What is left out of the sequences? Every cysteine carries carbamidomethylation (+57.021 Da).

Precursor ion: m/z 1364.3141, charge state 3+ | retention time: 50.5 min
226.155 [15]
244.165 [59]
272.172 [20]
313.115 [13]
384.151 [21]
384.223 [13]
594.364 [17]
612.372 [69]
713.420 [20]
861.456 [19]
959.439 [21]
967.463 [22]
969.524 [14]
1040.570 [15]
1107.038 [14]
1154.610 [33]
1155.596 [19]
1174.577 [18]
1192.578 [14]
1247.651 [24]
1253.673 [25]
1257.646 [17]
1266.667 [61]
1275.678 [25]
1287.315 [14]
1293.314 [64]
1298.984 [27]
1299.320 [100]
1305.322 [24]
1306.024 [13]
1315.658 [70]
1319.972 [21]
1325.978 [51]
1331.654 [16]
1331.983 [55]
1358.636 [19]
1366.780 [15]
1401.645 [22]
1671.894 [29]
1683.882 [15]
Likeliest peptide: ENSAAPSPGRPQS[+79.9663]AS[+79.9663]PAKEEQKSETLVNAQQTPLGTPK
ID confidence: weak
Competing matches: ENSAAPS[+79.9663]PGRPQSAS[+79.9663]PAKEEQKSETLVNAQQTPLGTPK - very weak; ENSAAPS[+79.9663]PGRPQS[+79.9663]ASPAKEEQKSETLVNAQQTPLGTPK - very weak; ENS[+79.9663]AAPS[+79.9663]PGRPQSASPAKEEQKSETLVNAQQTPLGTPK - very weak
The doubt is over which residue is modified.
Observed mass: 4089.920 Da
Fragment matches, assuming the first:
226.155 [15] [y2-H2O]
244.165 [59] [y2]
272.172 [20] [?]
313.115 [13] [b3-H2O]
384.151 [21] [b4-H2O]
384.223 [13] [y4-H2O]
594.364 [17] [y6-H2O]
612.372 [69] [y6]
713.420 [20] [y7]
861.456 [19] [?]
959.439 [21] [?]
967.463 [22] [b10]
969.524 [14] [y9]
1040.570 [15] [y10]
1107.038 [14] [?]
1154.610 [33] [y11]
1155.596 [19] [?]
1174.577 [18] [b12-H2O]
1192.578 [14] [b12]
1247.651 [24] [y23++]
1253.673 [25] [y12]
1257.646 [17] [?]
1266.667 [61] [?]
1275.678 [25] [?]
1287.315 [14] [?]
1293.314 [64] [?]
1298.984 [27] [?]
1299.320 [100] [?]
1305.322 [24] [?]
1306.024 [13] [?]
1315.658 [70] [?]
1319.972 [21] [?]
1325.978 [51] [?]
1331.654 [16] [precursor-H3PO4+++]
1331.983 [55] [precursor-H3PO4+++ isotope]
1358.636 [19] [precursor-NH3+++]
1366.780 [15] [y13]
1401.645 [22] [?]
1671.894 [29] [?]
1683.882 [15] [y16]

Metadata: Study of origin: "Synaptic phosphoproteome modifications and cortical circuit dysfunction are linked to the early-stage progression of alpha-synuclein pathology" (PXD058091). The sample comes from Mus musculus. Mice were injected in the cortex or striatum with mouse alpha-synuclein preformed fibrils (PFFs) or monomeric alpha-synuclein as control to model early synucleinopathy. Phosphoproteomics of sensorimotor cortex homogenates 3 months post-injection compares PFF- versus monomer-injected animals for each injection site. Conditions of this sample: strain: C57; material: sensorimotor cortex homogenate; treatment: monomeric alpha-synuclein (control); time: 3 months post-injection; extract: phosphopeptide enrichment (PolyMAC). Digest: trypsin. Instrument = Orbitrap Fusion Lumos; fragmentation = HCD.